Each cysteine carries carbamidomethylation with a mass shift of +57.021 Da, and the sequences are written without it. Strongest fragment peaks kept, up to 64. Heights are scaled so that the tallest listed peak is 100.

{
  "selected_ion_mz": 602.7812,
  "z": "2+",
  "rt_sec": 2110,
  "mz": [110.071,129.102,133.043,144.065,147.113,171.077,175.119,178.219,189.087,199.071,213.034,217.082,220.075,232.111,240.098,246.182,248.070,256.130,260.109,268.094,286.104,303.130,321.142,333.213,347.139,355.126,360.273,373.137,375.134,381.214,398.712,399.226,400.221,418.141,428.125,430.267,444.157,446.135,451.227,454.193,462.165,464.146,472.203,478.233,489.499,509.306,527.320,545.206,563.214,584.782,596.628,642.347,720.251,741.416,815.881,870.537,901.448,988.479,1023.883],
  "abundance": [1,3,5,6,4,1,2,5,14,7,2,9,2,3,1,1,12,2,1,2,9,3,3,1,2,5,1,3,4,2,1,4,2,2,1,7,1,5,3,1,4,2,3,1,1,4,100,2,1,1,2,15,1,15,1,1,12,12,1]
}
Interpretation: DTSCVDPPSVK
Assignment confidence: 99%
Modified residues: only the fixed ones
Error: +3.1 ppm
Stretches of unproven order: D1-T2
Peak identities: 129.102 is y1-H2O+ | 133.043 is imm(C(cam)) | 147.113 is y1+ | 189.087 is a2+ | 199.071 is b2-H2O+ | 217.082 is b2+ | 220.075 is int SC-CO | 232.111 is int CV-CO | 246.182 is y2+ | 248.070 is int SC | 260.109 is int CV | 286.104 is b3-H2O+ | 333.213 is y3+ | 347.139 is int SCV | 375.134 is int CVD | 381.214 is int PPSV | 430.267 is y4+ | 446.135 is b4-H2O+ | 451.227 is y8++ | 462.165 is int SCVD | 464.146 is b4+ | 509.306 is y5-H2O+ | 527.320 is y5+ | 545.206 is b5-H2O+ | 563.214 is b5+ | 642.347 is y6+ | 741.416 is y7+ | 901.448 is y8+ | 988.479 is y9+

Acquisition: Derived from Macaca mulatta. Sample conditions: material: depleted plasma; health: cortical injury of primary motor cortex; time: 14 days after injury (before second infusion). Enzyme: trypsin. Note that the data were acquired on Orbitrap Fusion Lumos with HCD fragmentation.